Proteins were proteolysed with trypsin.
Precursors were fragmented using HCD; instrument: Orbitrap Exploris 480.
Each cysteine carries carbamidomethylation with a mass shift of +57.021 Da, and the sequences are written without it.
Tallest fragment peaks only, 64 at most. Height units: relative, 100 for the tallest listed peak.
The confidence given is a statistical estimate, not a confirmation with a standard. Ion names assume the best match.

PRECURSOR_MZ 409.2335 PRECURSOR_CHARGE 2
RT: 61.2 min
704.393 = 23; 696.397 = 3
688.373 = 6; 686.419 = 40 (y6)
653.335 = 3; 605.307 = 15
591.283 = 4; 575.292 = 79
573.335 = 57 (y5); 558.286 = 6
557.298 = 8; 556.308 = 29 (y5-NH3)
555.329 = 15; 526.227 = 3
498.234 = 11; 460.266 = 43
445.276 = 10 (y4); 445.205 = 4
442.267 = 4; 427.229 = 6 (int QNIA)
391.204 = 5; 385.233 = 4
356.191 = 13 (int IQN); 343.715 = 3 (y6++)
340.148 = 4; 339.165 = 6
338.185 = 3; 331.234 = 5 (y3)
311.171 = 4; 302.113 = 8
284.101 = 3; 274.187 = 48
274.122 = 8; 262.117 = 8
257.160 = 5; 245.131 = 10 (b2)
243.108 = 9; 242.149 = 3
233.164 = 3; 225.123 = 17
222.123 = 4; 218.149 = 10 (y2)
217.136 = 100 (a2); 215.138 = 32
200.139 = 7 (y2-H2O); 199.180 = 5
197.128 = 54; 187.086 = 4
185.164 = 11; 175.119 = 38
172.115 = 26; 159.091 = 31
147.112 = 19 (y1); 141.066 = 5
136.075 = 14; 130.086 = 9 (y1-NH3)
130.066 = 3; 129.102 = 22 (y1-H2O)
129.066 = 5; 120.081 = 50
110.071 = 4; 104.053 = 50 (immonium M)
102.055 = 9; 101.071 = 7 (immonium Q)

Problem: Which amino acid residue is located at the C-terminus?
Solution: K (lysine).

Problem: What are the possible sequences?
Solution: MIQNIAK (99%)